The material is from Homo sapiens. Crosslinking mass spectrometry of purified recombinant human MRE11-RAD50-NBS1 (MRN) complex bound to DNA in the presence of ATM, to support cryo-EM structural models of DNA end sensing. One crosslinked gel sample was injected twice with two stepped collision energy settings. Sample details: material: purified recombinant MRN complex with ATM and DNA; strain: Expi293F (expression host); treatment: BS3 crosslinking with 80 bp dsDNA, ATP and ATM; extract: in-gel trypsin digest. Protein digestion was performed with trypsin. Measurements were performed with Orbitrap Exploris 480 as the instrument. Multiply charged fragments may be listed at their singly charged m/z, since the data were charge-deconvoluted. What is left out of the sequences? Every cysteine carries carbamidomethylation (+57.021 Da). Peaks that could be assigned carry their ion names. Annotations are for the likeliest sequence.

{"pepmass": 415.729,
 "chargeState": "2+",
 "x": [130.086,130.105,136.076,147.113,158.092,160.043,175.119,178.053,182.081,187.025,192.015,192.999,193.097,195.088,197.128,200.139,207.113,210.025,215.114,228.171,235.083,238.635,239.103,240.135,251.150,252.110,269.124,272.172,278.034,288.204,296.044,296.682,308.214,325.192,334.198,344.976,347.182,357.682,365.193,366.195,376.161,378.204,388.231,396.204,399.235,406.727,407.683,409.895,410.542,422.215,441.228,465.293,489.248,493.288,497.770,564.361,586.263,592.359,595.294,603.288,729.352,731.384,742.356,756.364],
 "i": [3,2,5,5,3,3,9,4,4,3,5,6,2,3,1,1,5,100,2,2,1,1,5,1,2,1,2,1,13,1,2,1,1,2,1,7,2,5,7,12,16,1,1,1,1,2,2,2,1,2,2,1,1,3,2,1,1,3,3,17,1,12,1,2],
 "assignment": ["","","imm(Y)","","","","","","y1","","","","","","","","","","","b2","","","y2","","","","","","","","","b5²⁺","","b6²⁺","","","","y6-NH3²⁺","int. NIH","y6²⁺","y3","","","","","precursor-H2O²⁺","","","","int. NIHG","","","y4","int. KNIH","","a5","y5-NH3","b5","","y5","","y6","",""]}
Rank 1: VKNIHGY (prob. 0.99)
Mods: none
Theoretical neutral mass: 829.4446 Da
Intensity explained: 32%
Bonds covered: 6 of 6
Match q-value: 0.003
Source protein: DNA repair protein RAD50 (RAD50, Q92878)
Observed mass: 829.443 Da
Peptide ends: one end was not made by the enzyme
Order taken from the database: none